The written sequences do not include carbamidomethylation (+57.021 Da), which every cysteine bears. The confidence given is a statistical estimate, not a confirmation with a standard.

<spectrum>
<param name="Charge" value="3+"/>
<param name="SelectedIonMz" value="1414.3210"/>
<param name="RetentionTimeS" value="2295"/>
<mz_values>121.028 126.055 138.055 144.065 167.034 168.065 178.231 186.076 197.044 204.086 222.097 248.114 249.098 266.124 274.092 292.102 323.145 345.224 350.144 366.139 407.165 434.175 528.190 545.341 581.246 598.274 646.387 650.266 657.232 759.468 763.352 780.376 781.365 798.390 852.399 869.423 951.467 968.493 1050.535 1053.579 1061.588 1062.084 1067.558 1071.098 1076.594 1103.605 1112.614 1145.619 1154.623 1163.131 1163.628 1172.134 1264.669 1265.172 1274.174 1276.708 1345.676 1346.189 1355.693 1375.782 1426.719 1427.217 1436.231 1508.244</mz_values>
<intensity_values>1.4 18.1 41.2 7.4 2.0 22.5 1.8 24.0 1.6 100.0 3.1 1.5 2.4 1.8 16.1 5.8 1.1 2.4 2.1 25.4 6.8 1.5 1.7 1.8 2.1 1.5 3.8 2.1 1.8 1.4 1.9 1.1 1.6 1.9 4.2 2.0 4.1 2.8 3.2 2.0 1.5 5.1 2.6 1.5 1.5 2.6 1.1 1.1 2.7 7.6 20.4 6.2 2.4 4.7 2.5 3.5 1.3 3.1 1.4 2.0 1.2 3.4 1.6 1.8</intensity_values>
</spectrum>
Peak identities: none
Assignment: unidentified
Measured neutral mass: 4239.941 Da

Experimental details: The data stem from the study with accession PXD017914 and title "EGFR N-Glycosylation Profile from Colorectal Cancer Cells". The sample derives from Homo sapiens. The sample: material: EGFR immunoprecipitate from colorectal cancer cells (in-gel digest); extract: EGFR immunoprecipitation, ~170 kDa gel band. Digested with trypsin. The instrument in this experiment was Orbitrap Fusion; ions were fragmented by HCD.